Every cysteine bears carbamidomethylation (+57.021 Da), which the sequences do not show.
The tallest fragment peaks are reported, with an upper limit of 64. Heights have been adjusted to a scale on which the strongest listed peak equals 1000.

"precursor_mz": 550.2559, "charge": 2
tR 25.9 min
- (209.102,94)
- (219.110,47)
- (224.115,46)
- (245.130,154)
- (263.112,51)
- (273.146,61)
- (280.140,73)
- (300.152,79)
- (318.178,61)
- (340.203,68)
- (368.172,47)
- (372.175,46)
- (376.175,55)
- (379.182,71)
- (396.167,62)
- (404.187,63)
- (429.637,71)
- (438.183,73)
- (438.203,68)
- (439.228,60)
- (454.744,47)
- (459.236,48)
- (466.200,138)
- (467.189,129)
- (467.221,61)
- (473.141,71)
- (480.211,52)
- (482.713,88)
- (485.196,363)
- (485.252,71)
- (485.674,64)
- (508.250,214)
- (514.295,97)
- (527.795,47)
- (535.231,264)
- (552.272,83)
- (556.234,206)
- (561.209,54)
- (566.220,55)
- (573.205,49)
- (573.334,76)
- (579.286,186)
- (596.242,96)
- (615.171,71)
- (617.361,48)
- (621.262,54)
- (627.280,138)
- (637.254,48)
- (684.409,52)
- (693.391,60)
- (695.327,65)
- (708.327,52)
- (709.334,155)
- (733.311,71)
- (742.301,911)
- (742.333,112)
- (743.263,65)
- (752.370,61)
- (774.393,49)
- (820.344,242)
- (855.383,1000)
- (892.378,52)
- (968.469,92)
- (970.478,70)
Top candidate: MLIDAAHAEE [almost certain]
Modifications: none | Molecular formula: C46H74N12O17S | Explained intensity: 46% | Protein's organism: Caulobacter vibrioides | Termini: one end was not made by the enzyme
Assignments:
| m/z | ion |
|---|---|
| 209.102 | int(AH) |
| 245.130 | b2 |
| 280.140 | int(AAH) |
| 300.152 | int(IDA) |
| 340.203 | b3-H2O |
| 467.189 | y4-H2O |
| 485.196 | y4 |
| 556.234 | y5 |
| 627.280 | y6 |
| 742.301 | y7 |
| 752.370 | b7 |
| 855.383 | y8 |
| 968.469 | y9 |

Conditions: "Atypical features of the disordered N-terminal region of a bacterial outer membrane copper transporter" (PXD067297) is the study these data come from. organism=Caulobacter vibrioides NA1000. Sample details: strain: NA1000; medium: PYE. Protein cleavage by trypsin. The spectra were recorded on timsTOF Pro.